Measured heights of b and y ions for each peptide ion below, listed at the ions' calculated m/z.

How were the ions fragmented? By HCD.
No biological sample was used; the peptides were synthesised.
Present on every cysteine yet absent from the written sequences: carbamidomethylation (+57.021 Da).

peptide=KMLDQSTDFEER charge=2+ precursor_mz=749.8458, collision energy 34
	(175.119;68) y1
	(260.143;23) b2
	(304.162;70) y2
	(373.227;34) b3
	(433.204;9) y3
	(488.254;32) b4
	(580.273;87) y4
	(616.312;8) b5
	(695.299;15) y5
	(703.344;4) b6
	(796.347;36) y6
	(804.392;4) b7
	(883.379;79) y7
	(919.419;9) b8
	(1011.438;81) y8
	(1126.465;100) y9
	(1195.530;6) b10
	(1239.549;98) y10
	(1370.589;45) y11

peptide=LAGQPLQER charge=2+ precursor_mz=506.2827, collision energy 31
	(175.119;5) y1
	(185.128;28) b2
	(242.150;5) b3
	(304.162;3) y2
	(321.682;13) y5^2+
	(370.208;8) b4
	(432.220;4) y3
	(545.304;3) y4
	(642.357;100) y5
	(770.416;3) y6
	(827.437;32) y7
	(898.474;12) y8

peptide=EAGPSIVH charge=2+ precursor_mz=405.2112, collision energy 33
	(156.077;100) y1
	(201.087;4) b2
	(255.145;53) y2
	(276.661;50) y5^2+
	(305.171;5) y6^2+
	(368.229;10) y3
	(455.261;54) y4
	(552.314;11) y5
	(609.336;14) y6
	(680.373;3) y7

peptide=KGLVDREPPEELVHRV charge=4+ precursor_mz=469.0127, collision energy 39
	(118.086;2) y1
	(186.124;2) b2
	(206.127;23) y3^2+
	(255.661;8) y4^2+
	(274.187;14) y2
	(299.208;3) b3
	(335.206;3) b6^2+
	(398.276;2) b4
	(399.727;20) b7^2+
	(411.246;100) y3
	(448.253;25) b8^2+
	(488.268;1) b13^3+
	(489.772;2) y8^2+
	(496.780;7) b9^2+
	(510.315;65) y4
	(513.303;2) b5
	(538.298;4) y9^2+
	(561.301;15) b10^2+
	(602.820;1) y10^2+
	(623.399;23) y5
	(625.822;13) b11^2+
	(669.404;1) b6
	(680.870;3) y11^2+
	(682.364;1) b12^2+
	(738.384;6) y12^2+
	(752.441;15) y6
	(787.918;7) y13^2+
	(798.447;5) b7
	(878.479;2) b15^2+
	(881.484;6) y7
	(895.500;2) b8
	(978.537;5) y8
	(1075.589;2) y9
	(1121.595;2) b10
	(1250.638;3) b11

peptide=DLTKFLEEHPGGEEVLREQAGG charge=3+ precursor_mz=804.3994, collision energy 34
	(133.061;11) y2
	(204.098;7) y3
	(229.118;62) b2
	(330.166;20) b3
	(332.156;2) y4
	(415.230;1) y8^2+
	(458.261;8) b4
	(557.282;13) b9^2+
	(605.329;17) b5
	(605.809;1) b10^2+
	(617.300;21) y6
	(634.320;2) b11^2+
	(649.820;74) y13^2+
	(662.830;1) b12^2+
	(718.350;19) y14^2+
	(727.352;2) b13^2+
	(730.384;30) y7
	(782.871;9) y15^2+
	(791.873;4) b14^2+
	(829.453;27) y8
	(841.407;3) b15^2+
	(847.392;14) y16^2+
	(897.949;2) b16^2+
	(903.935;26) y17^2+
	(958.495;24) y9
	(976.000;2) b17^2+
	(976.499;12) b8
	(977.469;59) y18^2+
	(1041.516;20) y19^2+
	(1087.538;8) y10
	(1092.040;14) y20^2+
	(1113.557;14) b9
	(1144.559;18) y11
	(1201.581;37) y12
	(1298.634;100) y13
	(1435.692;3) y14

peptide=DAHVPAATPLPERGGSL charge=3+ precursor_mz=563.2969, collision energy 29
	(110.071;2) imm H
	(132.102;5) y1
	(324.130;14) b3
	(358.190;26) y7^2+
	(382.190;5) b8^2+
	(414.732;1) y8^2+
	(423.199;30) b4
	(430.717;2) b9^2+
	(463.259;12) y9^2+
	(489.278;2) y5
	(513.783;2) y10^2+
	(591.289;6) b6
	(618.321;3) y6
	(662.326;12) b7
	(715.373;100) y7
	(735.378;2) b15^2+
	(763.373;18) b8
	(828.457;6) y8
	(925.510;20) y9
	(973.510;2) b10

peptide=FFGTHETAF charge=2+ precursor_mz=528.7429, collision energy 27
	(166.086;100) y1
	(237.123;19) y2
	(295.144;11) b2
	(604.273;4) y5
	(719.315;5) b6
	(762.342;42) y7
	(820.362;12) b7
	(891.400;32) b8
	(909.410;22) y8

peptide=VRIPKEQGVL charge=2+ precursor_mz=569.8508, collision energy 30
	(132.102;5) y1
	(231.170;6) y2
	(256.177;28) b2
	(369.261;52) b3
	(416.250;6) y4
	(426.259;14) b7^2+
	(454.769;15) b8^2+
	(466.314;7) b4
	(504.303;100) b9^2+
	(594.409;27) b5
	(723.451;27) b6
	(770.441;12) y7
	(851.510;12) b7
	(883.525;9) y8
	(908.531;10) b8

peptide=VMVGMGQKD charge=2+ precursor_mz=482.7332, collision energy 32
	(231.116;67) b2
	(262.140;31) y2
	(330.185;2) b3
	(367.679;3) y7^2+
	(387.206;3) b4
	(390.198;5) y3
	(447.220;27) y4
	(578.260;16) y5
	(635.282;86) y6
	(734.350;100) y7
	(865.391;24) y8

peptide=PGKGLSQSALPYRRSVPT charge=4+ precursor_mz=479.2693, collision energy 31
	(120.066;7) y1
	(155.081;2) b2
	(217.118;12) y2
	(227.145;1) b5^2+
	(270.661;3) b6^2+
	(283.176;4) b3
	(334.690;2) b7^2+
	(340.198;4) b4
	(413.725;1) b9^2+
	(416.235;1) y11^3+
	(470.267;6) b10^2+
	(488.272;22) y8^2+
	(540.314;3) b6
	(544.814;13) y9^2+
	(580.333;31) y10^2+
	(587.332;4) y16^3+
	(606.339;19) y17^3+
	(623.849;100) y11^2+
	(668.373;3) b7
	(687.878;19) y12^2+
	(731.394;10) y13^2+
	(787.936;2) y14^2+
	(816.447;11) y15^2+